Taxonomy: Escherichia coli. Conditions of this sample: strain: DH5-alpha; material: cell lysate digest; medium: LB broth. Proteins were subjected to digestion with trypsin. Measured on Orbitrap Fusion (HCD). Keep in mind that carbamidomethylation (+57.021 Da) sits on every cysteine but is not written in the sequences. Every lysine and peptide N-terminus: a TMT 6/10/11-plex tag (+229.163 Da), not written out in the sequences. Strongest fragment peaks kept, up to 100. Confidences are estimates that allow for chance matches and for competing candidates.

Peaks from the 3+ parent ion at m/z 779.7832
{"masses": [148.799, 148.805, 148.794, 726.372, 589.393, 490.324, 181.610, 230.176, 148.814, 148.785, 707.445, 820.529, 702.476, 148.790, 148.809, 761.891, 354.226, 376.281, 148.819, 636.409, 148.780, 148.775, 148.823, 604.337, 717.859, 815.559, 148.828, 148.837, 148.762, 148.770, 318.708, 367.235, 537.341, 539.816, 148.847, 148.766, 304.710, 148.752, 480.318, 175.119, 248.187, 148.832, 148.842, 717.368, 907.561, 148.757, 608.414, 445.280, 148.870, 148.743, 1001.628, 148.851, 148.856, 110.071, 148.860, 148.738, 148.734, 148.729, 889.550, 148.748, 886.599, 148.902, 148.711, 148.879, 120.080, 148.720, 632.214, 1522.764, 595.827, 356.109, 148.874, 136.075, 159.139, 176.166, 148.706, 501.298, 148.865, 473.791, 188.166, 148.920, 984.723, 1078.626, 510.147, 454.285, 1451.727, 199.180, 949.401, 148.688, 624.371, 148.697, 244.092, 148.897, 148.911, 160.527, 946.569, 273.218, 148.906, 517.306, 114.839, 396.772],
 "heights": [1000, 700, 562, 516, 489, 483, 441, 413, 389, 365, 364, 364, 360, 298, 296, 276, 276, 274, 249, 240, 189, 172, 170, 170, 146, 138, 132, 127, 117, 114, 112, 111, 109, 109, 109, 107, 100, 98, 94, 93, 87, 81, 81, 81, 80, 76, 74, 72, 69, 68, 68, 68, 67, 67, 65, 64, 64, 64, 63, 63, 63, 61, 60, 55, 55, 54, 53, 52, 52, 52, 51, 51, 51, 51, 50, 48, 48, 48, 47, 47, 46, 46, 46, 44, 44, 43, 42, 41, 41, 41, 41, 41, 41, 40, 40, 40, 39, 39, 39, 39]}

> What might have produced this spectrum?
HIGVAISGNEEDALLVNK
Conf.: very strong

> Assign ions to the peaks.
y1 (376.281), y2 (490.324), y3 (589.393), y4 (702.476), y5 (815.559), y6 (886.599), y7 (1001.628), b1 (367.235), b2 (480.318), b3 (537.341), b4 (636.409), b4²⁺ (318.708), b5 (707.445), b5²⁺ (354.226), b6 (820.529), b7 (907.561), b7²⁺ (454.285), b9 (1078.626), b9²⁺ (539.816), b10²⁺ (604.337), b12 (1451.727), b12²⁺ (726.372), b13 (1522.764), b13²⁺ (761.891), b7-H2O (889.550), b7-H2O²⁺ (445.280), b8-H2O (946.569), b8-H2O²⁺ (473.791), b10-NH3²⁺ (595.827), b12-H2O²⁺ (717.368), b12-NH3²⁺ (717.859), a4 (608.414), immonium H (110.071)

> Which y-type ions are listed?
y1, y2, y3, y4, y5, y6 and y7.

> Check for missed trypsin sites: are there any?
Zero missed sites.

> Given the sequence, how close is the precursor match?
+7.4 ppm, based on a calculated m/z of 779.7775.